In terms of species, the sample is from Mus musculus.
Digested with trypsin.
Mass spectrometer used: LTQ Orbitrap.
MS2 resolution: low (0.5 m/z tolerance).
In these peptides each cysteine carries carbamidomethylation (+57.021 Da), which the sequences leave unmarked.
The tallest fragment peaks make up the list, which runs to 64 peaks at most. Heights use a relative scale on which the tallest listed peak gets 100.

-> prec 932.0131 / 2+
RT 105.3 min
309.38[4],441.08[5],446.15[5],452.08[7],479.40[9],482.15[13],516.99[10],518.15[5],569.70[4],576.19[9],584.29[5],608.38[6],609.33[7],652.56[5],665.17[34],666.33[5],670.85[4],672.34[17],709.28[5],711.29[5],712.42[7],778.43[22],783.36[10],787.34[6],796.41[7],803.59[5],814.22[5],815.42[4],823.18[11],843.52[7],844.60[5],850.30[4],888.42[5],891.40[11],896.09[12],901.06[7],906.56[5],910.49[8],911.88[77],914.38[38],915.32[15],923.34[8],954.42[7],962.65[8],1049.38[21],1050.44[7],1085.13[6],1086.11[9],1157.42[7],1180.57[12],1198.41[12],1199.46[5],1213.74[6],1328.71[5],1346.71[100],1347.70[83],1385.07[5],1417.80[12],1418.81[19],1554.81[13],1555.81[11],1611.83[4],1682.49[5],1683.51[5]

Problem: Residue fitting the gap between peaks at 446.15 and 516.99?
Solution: Spacing 70.84 -> alanine (A), residue mass 71.04.

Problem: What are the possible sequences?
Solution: MSQVAPSLSALIGEAVGAR(+6)
Certainty: 0.99

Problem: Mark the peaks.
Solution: 309.38: y3 | 446.15: b4 | 479.40: y5 | 482.15: y10++ | 516.99: b5 | 608.38: y6 | 665.17: y7 | 666.33: y7 isotope | 709.28: y15++ | 778.43: y8 | 796.41: b8-H2O | 814.22: b8 | 823.18: y17++ | 891.40: y9 | 954.42: b10-H2O | 962.65: y10 | 1049.38: y11 | 1050.44: y11 isotope | 1180.57: b12-H2O | 1198.41: b12 | 1199.46: b12 isotope | 1328.71: y14-H2O | 1346.71: y14 | 1347.70: y14 isotope | 1417.80: y15 | 1554.81: b16 | 1555.81: b16 isotope | 1611.83: b17

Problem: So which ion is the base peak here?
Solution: The signal at m/z 1346.71 corresponds to y14, namely the last 14 residues (PSLSALIGEAVGAR), charge 1+.

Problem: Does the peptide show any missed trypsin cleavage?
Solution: None present.

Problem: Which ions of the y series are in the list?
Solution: y3, y5, y6, y7, y8, y9, y10, y11, y14, y15 and y17.

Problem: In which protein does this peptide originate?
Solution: Nucleolar protein 56 (Nop56, Q9D6Z1), residues 289 to 307.